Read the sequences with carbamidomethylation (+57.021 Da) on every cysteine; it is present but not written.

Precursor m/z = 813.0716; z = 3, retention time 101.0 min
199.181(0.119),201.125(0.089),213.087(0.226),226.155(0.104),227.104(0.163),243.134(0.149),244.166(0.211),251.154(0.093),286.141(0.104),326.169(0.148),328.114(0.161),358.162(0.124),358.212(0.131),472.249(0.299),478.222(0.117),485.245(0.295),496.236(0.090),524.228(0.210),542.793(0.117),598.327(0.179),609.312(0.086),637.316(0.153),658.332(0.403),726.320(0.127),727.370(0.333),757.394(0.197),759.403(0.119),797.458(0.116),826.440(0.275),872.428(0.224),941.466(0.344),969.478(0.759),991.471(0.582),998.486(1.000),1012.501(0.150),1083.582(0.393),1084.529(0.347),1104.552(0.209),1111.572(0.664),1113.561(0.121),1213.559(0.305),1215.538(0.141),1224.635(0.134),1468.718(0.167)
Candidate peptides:
  VNRLDEVN[+0.9840]GLLEDPDVWNNPK, probability 99%
Error: +0.3 ppm
Intensity explained: 70%
Species: Cupriavidus metallidurans
Precursor neutral mass: 2436.193 Da
Residues the ladder does not order: V1-D5, E12-D13, P20-K21
Ions assigned:
213.087 internal-DP
226.155 y_2-H2O
243.134 internal-LE
244.166 y_2
286.141 internal-N[+0.9840]GL
328.114 internal-DPD
358.162 internal-LDE
358.212 y_3
472.249 y_4
485.245 y_8++
598.327 b_5
658.332 y_5
726.320 internal-PDVWNN
727.370 b_6
757.394 y_6
826.440 b_7
872.428 y_7
941.466 b_8
969.478 y_8
998.486 b_9
1083.582 a_10
1111.572 b_10
1213.559 y_10
1224.635 b_11
1468.718 b_13

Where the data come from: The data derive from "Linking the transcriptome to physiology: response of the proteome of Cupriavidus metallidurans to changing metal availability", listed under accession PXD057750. The sample under study is from Cupriavidus metallidurans CH34. Sample details: medium: Tris-buffered mineral salt medium with sodium gluconate. Proteins were digested with trypsin. MS instrument: Orbitrap Exploris 480 | fragmentation: HCD.